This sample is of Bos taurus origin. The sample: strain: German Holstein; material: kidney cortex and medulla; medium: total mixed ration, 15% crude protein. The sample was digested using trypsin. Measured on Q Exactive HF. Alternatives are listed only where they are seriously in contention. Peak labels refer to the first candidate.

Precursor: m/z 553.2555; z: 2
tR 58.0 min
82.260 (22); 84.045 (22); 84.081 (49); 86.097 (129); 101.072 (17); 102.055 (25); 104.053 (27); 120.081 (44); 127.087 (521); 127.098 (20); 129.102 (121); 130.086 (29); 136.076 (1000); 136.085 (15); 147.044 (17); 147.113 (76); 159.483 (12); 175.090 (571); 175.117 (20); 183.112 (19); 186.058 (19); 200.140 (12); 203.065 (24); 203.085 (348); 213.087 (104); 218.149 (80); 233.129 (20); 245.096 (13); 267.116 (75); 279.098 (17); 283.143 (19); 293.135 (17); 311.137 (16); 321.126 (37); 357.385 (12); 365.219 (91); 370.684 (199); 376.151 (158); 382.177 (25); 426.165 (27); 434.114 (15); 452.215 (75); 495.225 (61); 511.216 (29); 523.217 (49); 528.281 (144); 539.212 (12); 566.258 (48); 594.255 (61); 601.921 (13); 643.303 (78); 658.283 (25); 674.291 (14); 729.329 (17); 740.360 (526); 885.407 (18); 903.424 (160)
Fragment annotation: immonium K-NH3 = 84.08 | immonium M = 104.05 | immonium F = 120.08 | y1-H2O = 129.10 | y1-NH3 = 130.09 | immonium Y = 136.08 | y1 = 147.11 | a2 = 175.09 | y2-H2O = 200.14 | b2 = 203.09 | internal-PD = 213.09 | y2 = 218.15 | internal-DY = 279.10 | internal-YF-CO = 283.14 | internal-YF = 311.14 | y3 = 365.22 | y6(2+) = 370.68 | internal-YPD = 376.15 | internal-YFA = 382.18 | internal-DYF = 426.17 | y7(2+) = 452.22 | internal-PDYF = 523.22 | y4 = 528.28 | internal-YPDY = 539.21 | internal-PDYFA = 594.26 | y5 = 643.30 | y6 = 740.36 | y7-H2O = 885.41 | y7 = 903.42
Candidate peptides:
* AMYPDYFAK, 99%
Chemical formula: C53H72N10O14S
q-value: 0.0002
Taxon: Bos taurus
Precursor neutral mass: 1104.496 Da
Order not shown by the fragments: A1-M2